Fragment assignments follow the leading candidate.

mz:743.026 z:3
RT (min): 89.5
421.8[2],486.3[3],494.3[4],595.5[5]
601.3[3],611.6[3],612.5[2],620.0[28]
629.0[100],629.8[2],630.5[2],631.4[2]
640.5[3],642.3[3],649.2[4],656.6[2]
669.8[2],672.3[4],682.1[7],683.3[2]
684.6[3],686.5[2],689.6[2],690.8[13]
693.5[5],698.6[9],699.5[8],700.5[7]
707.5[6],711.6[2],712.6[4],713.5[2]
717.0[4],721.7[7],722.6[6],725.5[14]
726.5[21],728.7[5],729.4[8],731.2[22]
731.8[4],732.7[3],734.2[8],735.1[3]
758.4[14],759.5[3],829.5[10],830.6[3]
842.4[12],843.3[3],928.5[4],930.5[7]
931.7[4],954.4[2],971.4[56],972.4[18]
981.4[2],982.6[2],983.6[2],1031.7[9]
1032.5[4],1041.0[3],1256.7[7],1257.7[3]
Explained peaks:
y4 494.3
y5 595.5
y6 758.4
y7 829.5
y8 930.5
y9 1031.7
y11 1256.7
y11²⁺ 629.0
y12²⁺ 693.5
b4 601.3
b5 672.3
b6 729.4
b7 842.4
b8 971.4
b18²⁺ 1041.0
y11-H2O²⁺ 620.0
b8-NH3 954.4
b12-H2O²⁺ 690.8
b13-H2O²⁺ 726.5
y6 13C 759.5
y7 13C 830.6
b7 13C 843.3
y8 13C 931.7
b8 13C 972.4
y9 13C 1032.5
y11 13C 1257.7
Hits:
1) (+43.01)-HQYEAGLEPQTTAYTFTVK (favoured)

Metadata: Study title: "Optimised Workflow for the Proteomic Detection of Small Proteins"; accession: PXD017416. The sample originates from Bacillus subtilis subsp. subtilis str. 168. Recorded for this sample: strain: 168 trp+; material: cells; extract: Lys-C digest; method: LTQ Orbitrap Elite, CID. Fragmentation by CID. Fragment m/z values are accurate only to about 0.5.